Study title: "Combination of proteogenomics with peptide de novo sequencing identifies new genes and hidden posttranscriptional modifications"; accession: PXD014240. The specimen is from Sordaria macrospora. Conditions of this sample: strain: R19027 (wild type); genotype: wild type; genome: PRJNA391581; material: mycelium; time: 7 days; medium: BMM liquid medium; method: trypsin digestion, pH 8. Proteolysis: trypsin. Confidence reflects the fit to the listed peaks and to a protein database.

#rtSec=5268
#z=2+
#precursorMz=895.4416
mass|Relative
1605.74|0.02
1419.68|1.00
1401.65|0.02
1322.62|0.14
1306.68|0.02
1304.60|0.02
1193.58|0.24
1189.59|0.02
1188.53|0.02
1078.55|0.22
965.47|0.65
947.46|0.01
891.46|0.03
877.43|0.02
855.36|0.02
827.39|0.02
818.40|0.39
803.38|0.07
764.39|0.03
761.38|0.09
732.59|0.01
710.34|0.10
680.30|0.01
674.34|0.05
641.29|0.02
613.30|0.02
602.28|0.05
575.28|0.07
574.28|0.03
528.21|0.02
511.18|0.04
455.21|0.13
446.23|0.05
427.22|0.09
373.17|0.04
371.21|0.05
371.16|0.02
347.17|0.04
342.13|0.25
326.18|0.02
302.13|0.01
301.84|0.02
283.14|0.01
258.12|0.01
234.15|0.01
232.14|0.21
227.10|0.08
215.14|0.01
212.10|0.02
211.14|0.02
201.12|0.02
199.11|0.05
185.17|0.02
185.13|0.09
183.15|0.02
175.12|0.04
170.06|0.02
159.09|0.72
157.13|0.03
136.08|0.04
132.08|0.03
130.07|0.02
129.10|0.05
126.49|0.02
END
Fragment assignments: y1 +R (175.12), y2 +G (232.14), y3 +D (347.17), y4 +V (446.23), y5 +E (575.28), y6 +V (674.34), y7 +S (761.38), y8 +G (818.40), y9 +F (965.47), y10 +I (1078.55), y11 +D (1193.58), y12 +E (1322.62), y13 +P (1419.68), y13^2 (710.34), y14 +W (1605.74), y14^2 (803.38), b2 +IA (185.13), b3 +W (371.21), y9-18 (947.46), y12-18 (1304.60), y13-18 (1401.65), a2 (157.13), internal PE-28 (199.11), internal PE (227.10), internal AW (258.12), internal PED (342.13), internal PEDI (455.21), internal WPED (528.21), internal PEDIF (602.28), W immonium (159.09)
Putative peptide: IAWPEDIFGSVEVDGR (prob. 99%)
Monoisotopic mass: 1788.8683 Da; Mass error: +0.2 ppm; Explained intensity: 86%; Protein's organism: Sordaria macrospora; Stretches of unproven order: I1-A2